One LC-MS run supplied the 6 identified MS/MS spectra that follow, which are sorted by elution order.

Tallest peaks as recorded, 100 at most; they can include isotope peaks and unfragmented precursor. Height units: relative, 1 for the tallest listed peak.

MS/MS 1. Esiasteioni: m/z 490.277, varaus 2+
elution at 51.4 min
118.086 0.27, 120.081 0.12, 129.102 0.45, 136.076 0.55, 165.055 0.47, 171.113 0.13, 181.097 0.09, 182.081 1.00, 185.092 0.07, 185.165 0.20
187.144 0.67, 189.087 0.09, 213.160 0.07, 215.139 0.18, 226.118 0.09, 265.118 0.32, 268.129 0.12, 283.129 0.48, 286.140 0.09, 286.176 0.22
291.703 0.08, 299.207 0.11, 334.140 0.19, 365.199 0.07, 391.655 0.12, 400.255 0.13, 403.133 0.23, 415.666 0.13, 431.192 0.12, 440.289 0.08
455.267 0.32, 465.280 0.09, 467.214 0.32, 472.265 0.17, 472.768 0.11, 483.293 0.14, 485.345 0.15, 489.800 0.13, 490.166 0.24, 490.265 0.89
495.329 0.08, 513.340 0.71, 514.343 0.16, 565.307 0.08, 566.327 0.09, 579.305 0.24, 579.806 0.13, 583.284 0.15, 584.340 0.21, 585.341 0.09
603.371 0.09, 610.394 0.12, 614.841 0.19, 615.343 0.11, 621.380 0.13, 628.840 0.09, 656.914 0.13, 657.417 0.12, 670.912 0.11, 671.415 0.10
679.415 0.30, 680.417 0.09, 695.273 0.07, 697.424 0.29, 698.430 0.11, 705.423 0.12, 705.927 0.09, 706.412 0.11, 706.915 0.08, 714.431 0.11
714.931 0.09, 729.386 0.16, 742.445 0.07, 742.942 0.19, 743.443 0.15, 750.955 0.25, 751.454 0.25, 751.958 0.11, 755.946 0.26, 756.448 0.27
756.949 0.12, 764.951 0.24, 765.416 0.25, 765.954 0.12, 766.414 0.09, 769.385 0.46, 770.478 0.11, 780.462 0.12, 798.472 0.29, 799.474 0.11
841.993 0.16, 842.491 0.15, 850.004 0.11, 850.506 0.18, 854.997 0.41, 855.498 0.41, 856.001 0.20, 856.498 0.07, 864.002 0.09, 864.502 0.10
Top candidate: TLKGLPSTY
Assignment confidence: 99%
Formula: C45H74N10O14
Intensity explained: 36%
Bond coverage: 6 of 8
Order not shown by the fragments: T1-L2, K3-G4
Ion assignments: 182.081: y1 | 513.340: b5 | 187.144: a2 | 136.076: imm(Y) | 283.129: y2 | 265.118: y2-H2O | 467.214: y4 | 679.415: b7-H2O | 798.472: b8 | 697.424: b7 | 765.416: y7 | 215.139: b2 | 514.343: b5 isotope | 485.345: a5 | 400.255: b4 | 610.394: b6 | 780.462: b8-H2O | 268.129: internal PST-H2O | 299.207: internal LKG | 698.430: b7 isotope | 770.478: a8 | 799.474: b8 isotope | 286.140: internal PST | 680.417: b7-H2O isotope | 766.414: y7 isotope | 495.329: b5-H2O

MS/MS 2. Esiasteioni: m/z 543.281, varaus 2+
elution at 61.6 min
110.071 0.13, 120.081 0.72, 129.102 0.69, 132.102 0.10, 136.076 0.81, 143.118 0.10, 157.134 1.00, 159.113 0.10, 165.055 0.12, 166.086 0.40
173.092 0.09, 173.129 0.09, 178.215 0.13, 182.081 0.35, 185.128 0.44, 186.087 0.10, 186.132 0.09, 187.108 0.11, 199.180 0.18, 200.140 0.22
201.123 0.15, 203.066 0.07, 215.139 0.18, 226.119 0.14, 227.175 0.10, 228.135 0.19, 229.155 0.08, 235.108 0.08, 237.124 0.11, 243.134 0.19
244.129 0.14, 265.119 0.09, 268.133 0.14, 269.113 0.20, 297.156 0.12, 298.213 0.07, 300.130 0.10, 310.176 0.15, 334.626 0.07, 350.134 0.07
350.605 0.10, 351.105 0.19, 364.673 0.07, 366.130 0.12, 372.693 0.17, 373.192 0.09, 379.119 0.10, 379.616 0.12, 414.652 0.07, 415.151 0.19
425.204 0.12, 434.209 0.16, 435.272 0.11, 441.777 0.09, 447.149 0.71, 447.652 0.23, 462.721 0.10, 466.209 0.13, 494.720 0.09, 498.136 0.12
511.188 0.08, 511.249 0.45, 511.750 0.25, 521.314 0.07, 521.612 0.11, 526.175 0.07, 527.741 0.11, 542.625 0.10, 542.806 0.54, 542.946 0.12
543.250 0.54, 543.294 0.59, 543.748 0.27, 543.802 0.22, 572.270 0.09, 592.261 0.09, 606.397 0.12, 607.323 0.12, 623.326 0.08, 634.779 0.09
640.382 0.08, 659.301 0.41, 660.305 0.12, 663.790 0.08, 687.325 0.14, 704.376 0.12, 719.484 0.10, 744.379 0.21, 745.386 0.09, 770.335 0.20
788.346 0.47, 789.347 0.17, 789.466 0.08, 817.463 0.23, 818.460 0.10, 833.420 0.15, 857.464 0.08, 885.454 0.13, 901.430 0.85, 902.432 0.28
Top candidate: AIIESFDKY
Assignment confidence: 99%
Formula: C51H76N10O16
Intensity explained: 32%
Bond coverage: 7 of 8
Order not shown by the fragments: A1-I2
Ion assignments: 157.134: a2 | 901.430: y7 | 136.076: imm(Y) | 120.081: imm(F) | 788.346: y6 | 185.128: b2 | 659.301: y5 | 182.081: y1 | 902.432: y7 isotope | 770.335: y6-H2O | 789.347: y6 isotope | 310.176: y2 | 660.305: y5 isotope | 425.204: y3 | 572.270: y4 | 186.132: b2 isotope | 350.134: internal SFD | 298.213: b3

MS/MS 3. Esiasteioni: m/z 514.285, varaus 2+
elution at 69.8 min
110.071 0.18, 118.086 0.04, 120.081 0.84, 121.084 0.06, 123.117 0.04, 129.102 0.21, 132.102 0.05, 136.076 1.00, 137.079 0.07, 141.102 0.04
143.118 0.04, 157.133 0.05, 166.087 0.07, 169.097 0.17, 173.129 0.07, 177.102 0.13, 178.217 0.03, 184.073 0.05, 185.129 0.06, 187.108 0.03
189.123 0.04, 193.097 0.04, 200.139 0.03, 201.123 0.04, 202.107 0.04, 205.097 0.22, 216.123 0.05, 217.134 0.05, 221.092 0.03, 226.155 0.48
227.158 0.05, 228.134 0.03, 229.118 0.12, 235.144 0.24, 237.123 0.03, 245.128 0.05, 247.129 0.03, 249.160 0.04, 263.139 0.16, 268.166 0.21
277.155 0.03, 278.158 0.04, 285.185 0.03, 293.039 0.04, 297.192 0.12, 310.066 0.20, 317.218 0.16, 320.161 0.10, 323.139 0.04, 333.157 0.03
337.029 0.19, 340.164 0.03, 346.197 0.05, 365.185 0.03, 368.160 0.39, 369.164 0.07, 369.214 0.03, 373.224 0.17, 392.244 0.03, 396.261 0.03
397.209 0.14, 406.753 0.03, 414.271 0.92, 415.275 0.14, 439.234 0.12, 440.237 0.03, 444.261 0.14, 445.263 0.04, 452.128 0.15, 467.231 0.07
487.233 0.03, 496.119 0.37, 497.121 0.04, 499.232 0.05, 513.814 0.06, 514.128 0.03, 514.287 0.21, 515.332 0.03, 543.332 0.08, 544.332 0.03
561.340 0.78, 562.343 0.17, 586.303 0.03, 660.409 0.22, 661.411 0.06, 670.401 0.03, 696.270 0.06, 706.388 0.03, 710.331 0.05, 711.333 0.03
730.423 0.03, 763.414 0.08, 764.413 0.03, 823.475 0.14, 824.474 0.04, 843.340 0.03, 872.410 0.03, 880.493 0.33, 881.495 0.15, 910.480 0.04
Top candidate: FGYVFPKAV
Assignment confidence: 99%
Formula: C53H74N10O11
Intensity explained: 68%
Bond coverage: 8 of 8
Order not shown by the fragments: none
Ion assignments: 136.076: imm(Y) | 414.271: y4 | 120.081: imm(F) | 561.340: y5 | 226.155: internal PK | 368.160: b3 | 880.493: y8 | 235.144: internal YV-CO | 205.097: b2 | 660.409: y6 | 514.287: precursor++ | 562.343: y5 isotope | 373.224: internal FPK | 317.218: y3 | 263.139: internal YV | 881.495: y8 isotope | 415.275: y4 isotope | 444.261: internal FPKA | 823.475: y7 | 177.102: a2 | 439.234: a4 | 297.192: internal PKA | 320.161: internal GYV | 137.079: imm(Y) isotope | 467.231: b4 | 369.164: b3 isotope | 121.084: imm(F) isotope | 661.411: y6 isotope | 245.128: internal FP | 227.158: internal PK isotope | 217.134: internal FP-CO | 824.474: y7 isotope | 118.086: y1 | 445.263: internal FPKA isotope | 189.123: y2 | 193.097: internal GY-CO | 910.480: b8 | 221.092: internal GY | 200.139: internal KA | 340.164: a3 | 440.237: a4 isotope | 396.261: y4-H2O

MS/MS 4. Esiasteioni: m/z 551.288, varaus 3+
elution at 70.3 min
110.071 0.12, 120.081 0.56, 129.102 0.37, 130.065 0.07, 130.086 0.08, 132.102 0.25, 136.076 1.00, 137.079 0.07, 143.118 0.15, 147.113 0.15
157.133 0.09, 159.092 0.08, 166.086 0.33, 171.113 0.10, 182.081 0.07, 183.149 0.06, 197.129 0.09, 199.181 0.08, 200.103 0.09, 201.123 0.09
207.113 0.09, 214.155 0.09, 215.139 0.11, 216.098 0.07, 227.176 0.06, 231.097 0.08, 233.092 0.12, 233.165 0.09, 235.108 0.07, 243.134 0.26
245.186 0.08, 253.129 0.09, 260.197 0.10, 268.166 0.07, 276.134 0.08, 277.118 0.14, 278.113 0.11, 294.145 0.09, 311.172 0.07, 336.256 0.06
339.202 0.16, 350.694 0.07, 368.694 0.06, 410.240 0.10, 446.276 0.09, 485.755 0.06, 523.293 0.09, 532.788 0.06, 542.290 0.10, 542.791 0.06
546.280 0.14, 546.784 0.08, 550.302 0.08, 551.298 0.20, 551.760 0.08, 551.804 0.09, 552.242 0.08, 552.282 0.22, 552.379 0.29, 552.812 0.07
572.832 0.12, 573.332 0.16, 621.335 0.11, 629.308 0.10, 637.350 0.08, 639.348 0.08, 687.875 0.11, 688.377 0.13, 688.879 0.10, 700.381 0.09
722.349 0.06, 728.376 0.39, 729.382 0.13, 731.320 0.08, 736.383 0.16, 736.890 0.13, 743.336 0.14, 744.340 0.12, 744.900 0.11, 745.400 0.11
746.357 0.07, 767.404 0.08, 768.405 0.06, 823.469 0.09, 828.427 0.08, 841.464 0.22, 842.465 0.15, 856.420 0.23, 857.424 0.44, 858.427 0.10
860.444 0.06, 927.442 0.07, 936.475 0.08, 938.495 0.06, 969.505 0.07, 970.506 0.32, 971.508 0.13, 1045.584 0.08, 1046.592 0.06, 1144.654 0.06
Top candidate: YNTEVGDKWIWLK
Assignment confidence: 99%
Formula: C79H114N18O21
Intensity explained: 27%
Bond coverage: 8 of 12
Order not shown by the fragments: G6-I10
Ion assignments: 136.076: imm(Y) | 129.102: y1-H2O | 736.383: y12-NH3++ | 573.332: y9++ isotope | 147.113: y1 | 688.377: y11++ isotope | 736.890: y12-NH3++ isotope | 572.832: y9++ | 744.900: y12++ | 745.400: y12++ isotope | 278.113: b2 | 687.875: y11++ | 688.879: y11++ 2nd isotope | 260.197: y2 | 446.276: y3 | 523.293: y8++ | 637.350: y10++ | 159.092: imm(W) | 1045.584: y8 | 130.086: y1-NH3 | 137.079: imm(Y) isotope | 1144.654: y9 | 1046.592: y8 isotope

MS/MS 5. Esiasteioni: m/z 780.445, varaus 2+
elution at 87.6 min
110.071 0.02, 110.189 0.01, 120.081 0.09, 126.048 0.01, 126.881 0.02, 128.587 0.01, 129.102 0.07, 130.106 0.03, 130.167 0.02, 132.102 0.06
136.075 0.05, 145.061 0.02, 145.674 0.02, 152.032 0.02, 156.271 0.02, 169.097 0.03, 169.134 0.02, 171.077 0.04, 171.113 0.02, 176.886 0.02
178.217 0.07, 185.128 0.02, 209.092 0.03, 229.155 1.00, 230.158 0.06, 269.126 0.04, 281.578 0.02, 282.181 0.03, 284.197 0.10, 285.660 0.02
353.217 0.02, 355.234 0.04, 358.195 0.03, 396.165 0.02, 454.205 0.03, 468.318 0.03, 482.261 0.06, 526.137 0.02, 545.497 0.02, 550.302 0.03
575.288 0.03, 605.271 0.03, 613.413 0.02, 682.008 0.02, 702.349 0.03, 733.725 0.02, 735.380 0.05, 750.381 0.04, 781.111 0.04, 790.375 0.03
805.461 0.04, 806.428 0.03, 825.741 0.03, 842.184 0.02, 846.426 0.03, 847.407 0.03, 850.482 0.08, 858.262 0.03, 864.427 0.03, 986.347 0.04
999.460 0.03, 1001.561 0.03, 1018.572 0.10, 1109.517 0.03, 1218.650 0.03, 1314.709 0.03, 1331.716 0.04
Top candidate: GILIAGGPGNPALAEPL
Assignment confidence: 98%
Formula: C71H118N18O21
Intensity explained: 56%
Bond coverage: 8 of 16
Order not shown by the fragments: G1-I2, I4-A5, G6-N10, P11-A12, L13-A14
Ion assignments: 229.155: y2 | 1018.572: b12 | 284.197: b3 | 850.482: b10 | 230.158: y2 isotope | 482.261: internal PALAE | 132.102: y1 | 355.234: internal LIAG | 1331.716: b15 | 269.126: internal PGN | 468.318: b5 | 1314.709: b15-NH3 | 282.181: internal PAL | 358.195: y3 | 550.302: internal PGNPAL | 169.097: internal PA | 353.217: internal PALA | 171.113: b2 | 185.128: internal IA

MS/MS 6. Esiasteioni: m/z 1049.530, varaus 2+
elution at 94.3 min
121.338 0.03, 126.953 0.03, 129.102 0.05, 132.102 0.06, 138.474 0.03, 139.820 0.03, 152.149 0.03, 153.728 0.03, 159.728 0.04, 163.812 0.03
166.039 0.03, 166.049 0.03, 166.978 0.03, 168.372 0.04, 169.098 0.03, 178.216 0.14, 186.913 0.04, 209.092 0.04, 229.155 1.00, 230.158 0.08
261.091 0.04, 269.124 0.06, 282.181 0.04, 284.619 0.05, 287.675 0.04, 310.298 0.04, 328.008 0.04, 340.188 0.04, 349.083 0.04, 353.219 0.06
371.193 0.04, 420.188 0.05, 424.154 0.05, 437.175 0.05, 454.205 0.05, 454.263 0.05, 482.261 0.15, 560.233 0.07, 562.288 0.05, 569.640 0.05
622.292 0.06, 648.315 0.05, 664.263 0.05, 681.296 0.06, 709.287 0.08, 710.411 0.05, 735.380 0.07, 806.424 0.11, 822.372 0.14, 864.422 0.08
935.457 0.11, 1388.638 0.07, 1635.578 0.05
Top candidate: MEYDGILIAGGPGNPALAEPL
Assignment confidence: 90%
Formula: C94H148N22O30S
Intensity explained: 53%
Bond coverage: 8 of 20
Order not shown by the fragments: M1-E2, D4-I6, A9-N14, P15-E19
Ion assignments: 229.155: y2 | 482.261: internal PALAE | 822.372: b7 | 935.457: b8 | 230.158: y2 isotope | 709.287: b6 | 269.124: internal PGN | 353.219: internal PALA | 681.296: a6 | 132.102: y1 | 710.411: y7 | 424.154: b3 | 340.188: y3-H2O | 261.091: b2 | 282.181: internal PAL | 169.098: internal PA

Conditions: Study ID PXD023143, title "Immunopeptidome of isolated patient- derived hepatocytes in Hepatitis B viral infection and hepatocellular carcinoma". Source species: Homo sapiens. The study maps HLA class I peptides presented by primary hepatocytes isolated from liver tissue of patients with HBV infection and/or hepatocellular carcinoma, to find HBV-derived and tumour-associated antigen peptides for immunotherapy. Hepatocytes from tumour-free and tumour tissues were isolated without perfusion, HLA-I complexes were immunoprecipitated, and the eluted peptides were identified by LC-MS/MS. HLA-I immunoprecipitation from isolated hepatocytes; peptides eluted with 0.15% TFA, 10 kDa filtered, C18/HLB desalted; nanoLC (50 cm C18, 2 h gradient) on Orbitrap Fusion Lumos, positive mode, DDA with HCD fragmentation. Sample conditions: extract: HLA-I bound peptides (immunoprecipitation). Data were acquired on peptides that had not been treated with a protease. The instrument was Orbitrap Fusion Lumos, and the fragmentation method was HCD.